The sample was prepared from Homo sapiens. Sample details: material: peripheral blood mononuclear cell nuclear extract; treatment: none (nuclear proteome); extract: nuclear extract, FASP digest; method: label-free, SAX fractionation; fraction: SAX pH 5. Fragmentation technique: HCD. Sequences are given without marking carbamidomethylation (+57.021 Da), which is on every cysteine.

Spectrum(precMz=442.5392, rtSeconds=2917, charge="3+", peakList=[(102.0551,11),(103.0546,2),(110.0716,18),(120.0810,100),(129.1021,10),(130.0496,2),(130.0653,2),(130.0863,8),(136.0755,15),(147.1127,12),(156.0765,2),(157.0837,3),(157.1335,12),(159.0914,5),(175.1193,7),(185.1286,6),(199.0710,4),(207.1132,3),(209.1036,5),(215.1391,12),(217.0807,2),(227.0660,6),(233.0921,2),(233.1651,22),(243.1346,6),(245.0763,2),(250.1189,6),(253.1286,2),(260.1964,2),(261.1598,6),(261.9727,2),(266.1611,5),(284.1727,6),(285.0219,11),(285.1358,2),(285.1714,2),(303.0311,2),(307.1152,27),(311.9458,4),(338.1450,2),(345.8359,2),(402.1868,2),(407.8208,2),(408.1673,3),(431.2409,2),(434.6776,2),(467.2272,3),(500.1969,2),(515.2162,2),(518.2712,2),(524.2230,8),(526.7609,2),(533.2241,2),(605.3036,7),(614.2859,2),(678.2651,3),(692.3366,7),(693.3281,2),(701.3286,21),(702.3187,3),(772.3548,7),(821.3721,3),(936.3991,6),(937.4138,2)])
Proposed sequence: FLEDESSSFHK, probability 99%
Mods: none
Elemental formula: C59H84N14O21
Explained intensity: 60%
Protein: Plasma alpha-L-fucosidase (FUCA2, Q9BTY2)
Organism: Homo sapiens
Measured neutral mass: 1324.596 Da
Fragment ions: 147.1127 is y1; 284.1727 is y2; 431.2409 is y3; 518.2712 is y4; 605.3036 is y5; 692.3366 is y6; 821.3721 is y7; 936.3991 is y8; 533.2241 is y9++; 261.1598 is b2; 129.1021 is y1-H2O; 130.0863 is y1-NH3; 266.1611 is y2-H2O; 402.1868 is y7-H2O++; 524.2230 is y9-H2O++; 233.1651 is a2; 199.0710 is int. ES-H2O; 215.1391 is int. LE-CO; 217.0807 is int. ES; 227.0660 is int. ED-H2O; 243.1346 is int. LE; 245.0763 is int. ED; 285.1358 is int. FH; 102.0551 is imm(E); 110.0716 is imm(H); 120.0810 is imm(F)